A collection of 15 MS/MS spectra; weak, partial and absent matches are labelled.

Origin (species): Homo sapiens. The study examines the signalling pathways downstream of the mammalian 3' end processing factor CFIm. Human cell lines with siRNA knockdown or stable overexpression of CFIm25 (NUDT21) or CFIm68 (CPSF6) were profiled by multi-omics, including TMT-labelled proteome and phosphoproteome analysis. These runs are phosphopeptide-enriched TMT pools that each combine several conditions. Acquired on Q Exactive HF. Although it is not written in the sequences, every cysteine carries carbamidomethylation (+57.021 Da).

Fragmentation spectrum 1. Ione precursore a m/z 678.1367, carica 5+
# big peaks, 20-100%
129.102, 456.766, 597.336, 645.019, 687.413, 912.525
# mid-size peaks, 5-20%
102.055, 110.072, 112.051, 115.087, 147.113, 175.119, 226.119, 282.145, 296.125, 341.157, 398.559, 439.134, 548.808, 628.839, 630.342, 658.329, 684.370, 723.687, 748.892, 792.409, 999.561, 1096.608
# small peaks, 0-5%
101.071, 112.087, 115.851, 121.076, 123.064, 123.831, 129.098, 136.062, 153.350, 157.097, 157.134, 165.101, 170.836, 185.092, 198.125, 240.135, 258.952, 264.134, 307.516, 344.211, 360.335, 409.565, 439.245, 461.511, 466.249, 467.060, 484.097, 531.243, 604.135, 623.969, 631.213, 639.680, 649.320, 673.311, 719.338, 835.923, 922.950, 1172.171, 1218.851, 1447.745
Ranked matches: not identified

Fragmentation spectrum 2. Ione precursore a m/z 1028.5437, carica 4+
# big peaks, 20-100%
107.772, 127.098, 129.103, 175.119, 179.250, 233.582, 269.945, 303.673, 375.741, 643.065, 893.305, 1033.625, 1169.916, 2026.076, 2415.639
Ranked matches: not identified

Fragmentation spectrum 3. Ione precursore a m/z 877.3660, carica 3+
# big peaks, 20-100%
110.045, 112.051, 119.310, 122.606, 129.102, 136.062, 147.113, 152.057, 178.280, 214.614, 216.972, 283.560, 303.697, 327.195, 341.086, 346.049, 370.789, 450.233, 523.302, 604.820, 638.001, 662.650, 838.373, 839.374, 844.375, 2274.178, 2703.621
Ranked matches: no peptide assigned

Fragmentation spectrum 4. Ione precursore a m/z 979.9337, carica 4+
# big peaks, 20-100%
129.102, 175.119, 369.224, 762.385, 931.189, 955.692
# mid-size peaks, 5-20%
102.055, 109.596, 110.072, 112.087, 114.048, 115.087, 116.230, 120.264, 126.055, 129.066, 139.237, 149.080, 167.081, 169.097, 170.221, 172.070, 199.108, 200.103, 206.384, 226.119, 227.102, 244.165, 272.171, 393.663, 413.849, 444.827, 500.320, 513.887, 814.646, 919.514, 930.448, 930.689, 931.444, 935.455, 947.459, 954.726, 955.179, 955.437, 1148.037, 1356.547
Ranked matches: not identified

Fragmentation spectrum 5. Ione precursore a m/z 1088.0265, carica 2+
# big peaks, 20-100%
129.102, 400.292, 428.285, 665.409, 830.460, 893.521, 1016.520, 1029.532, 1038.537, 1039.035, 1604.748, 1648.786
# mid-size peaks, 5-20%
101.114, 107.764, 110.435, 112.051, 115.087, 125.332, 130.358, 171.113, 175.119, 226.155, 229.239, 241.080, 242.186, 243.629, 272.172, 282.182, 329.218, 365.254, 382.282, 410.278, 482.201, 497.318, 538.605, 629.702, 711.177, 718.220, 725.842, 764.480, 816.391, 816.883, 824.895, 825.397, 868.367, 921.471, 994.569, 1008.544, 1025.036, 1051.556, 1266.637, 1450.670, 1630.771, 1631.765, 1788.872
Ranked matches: no reliable match

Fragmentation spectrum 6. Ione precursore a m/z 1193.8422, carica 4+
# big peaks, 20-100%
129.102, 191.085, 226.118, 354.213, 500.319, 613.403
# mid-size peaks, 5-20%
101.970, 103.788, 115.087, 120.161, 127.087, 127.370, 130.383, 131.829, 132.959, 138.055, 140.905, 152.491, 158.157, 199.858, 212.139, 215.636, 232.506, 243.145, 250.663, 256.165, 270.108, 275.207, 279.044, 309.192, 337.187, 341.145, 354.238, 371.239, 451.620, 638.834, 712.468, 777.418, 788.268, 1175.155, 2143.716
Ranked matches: none found

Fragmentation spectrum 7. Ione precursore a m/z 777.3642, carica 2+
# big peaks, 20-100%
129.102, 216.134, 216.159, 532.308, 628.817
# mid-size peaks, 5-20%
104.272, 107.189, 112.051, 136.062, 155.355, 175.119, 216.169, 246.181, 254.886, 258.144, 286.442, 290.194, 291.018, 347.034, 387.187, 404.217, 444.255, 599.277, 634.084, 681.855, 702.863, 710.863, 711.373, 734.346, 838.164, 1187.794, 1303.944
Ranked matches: unknown

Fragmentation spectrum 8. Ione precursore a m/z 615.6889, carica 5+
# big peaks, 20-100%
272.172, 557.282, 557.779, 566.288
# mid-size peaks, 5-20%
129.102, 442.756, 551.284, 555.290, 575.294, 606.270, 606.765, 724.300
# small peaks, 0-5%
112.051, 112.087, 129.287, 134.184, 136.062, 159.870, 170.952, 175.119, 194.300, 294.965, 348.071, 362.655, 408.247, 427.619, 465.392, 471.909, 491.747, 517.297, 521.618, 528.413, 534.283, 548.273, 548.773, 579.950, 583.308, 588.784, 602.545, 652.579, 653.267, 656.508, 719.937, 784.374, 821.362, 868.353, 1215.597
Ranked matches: no peptide assigned

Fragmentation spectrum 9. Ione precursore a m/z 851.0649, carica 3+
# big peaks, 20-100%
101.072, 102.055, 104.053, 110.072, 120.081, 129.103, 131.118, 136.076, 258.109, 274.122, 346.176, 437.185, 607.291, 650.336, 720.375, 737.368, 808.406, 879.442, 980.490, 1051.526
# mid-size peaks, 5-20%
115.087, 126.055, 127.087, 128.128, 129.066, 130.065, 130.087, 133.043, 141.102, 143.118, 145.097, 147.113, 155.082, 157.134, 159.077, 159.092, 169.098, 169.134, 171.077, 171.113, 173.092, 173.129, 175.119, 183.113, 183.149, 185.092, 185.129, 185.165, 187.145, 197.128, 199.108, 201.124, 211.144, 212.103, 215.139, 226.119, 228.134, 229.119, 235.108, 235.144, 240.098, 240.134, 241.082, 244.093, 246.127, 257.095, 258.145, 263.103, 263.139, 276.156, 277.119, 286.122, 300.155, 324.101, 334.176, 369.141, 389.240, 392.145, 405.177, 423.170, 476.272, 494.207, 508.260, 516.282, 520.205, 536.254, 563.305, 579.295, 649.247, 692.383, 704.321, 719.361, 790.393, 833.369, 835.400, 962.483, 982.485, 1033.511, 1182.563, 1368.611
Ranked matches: no peptide assigned

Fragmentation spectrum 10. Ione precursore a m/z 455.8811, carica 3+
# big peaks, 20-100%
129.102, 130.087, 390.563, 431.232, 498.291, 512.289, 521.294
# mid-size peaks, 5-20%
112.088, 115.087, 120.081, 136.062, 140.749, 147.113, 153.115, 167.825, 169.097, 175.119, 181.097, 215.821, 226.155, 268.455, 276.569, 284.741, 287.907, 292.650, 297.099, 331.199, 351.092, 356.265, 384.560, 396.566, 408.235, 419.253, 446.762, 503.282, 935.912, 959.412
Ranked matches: unknown

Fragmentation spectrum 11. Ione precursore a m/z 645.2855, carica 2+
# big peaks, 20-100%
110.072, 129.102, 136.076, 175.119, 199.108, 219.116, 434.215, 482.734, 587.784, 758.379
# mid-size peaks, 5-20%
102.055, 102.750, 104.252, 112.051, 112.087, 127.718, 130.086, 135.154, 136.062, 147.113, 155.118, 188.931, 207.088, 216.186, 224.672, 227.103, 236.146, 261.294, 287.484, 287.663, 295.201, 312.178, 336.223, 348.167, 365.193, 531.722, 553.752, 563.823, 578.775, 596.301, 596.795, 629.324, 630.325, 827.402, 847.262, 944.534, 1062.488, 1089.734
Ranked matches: no peptide assigned

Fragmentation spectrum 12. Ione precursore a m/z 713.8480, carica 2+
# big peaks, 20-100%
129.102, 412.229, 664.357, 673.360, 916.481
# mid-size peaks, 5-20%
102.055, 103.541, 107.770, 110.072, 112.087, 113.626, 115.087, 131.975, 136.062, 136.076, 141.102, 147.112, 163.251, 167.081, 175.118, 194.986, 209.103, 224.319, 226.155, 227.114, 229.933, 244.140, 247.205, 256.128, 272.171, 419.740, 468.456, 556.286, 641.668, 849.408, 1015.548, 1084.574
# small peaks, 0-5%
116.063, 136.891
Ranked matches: not identified

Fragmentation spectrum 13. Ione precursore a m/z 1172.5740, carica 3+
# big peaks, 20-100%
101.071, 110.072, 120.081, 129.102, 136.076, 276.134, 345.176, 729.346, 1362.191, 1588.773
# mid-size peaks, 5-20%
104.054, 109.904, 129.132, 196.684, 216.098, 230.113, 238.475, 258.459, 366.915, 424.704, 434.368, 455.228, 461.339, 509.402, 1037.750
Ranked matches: unassigned

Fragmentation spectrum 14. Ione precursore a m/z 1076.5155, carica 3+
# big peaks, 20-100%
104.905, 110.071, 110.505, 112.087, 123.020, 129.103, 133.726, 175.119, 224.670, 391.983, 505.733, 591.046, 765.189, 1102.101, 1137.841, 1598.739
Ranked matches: none found

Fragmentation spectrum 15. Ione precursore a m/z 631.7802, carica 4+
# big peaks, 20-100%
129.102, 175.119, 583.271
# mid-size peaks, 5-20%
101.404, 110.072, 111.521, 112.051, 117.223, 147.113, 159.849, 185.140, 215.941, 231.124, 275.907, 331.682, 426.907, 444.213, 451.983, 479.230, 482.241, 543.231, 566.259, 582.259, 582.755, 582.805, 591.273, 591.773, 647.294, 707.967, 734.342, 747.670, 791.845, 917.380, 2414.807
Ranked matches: unknown